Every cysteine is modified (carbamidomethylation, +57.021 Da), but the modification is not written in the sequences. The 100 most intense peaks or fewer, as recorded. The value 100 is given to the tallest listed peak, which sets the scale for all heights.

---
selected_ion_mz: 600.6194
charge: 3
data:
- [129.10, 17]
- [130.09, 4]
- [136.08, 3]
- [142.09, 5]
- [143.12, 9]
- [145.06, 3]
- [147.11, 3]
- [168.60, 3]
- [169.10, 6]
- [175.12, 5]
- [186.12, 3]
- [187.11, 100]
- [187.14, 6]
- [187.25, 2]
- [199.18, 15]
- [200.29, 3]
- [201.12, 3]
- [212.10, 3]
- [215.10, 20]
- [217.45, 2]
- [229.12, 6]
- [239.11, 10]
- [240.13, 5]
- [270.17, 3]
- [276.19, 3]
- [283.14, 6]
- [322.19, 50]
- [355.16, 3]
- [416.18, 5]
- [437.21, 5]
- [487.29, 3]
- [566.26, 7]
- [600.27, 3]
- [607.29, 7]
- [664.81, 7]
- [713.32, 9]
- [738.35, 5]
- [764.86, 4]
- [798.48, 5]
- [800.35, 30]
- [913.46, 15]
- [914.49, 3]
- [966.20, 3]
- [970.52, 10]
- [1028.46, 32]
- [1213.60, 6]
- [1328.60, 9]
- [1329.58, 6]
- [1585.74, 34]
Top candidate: DVGSIDGKDISFEDFR, 99%
Mods: none
Molecular formula: C78H118N20O29
Explained intensity: 67%
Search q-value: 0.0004
Neutral mass: 1798.836 Da
Assigned peaks: y(1) +R = 175.12 | y(2) +F = 322.19 | y(3) +D = 437.21 | y(4) +E = 566.26 | y(5) +F = 713.32 | y(6) +S = 800.35 | y(8) +DI = 1028.46 | y(10) +GK = 1213.60 | y(10)++ = 607.29 | y(11) +D = 1328.60 | y(11)++ = 664.81 | y(13)++ +SI = 764.86 | y(14) +G = 1585.74 | b(2) +DV = 215.10 | a(2) = 187.11 | GS internal = 145.06 | GK internal = 186.12 | SI internal = 201.12 | ID internal = 229.12

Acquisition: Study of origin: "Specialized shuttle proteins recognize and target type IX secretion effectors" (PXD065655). Taxon: Flavobacterium johnsoniae. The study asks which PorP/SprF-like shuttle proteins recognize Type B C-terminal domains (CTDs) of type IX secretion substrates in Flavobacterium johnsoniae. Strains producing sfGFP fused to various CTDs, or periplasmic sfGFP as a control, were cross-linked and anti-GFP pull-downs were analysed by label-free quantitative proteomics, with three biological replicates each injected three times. Experimental condition: strain: CJ1827 (streptomycin-resistant derivative of ATCC 17061); material: cell lysate; medium: Casitone Yeast Extract (CYE); extract: anti-GFP co-immunoprecipitation after DSSO cross-linking. Proteins were digested with trypsin. Data acquired on Q Exactive Plus. Charge deconvolution was applied to those fragments whose charge was readable.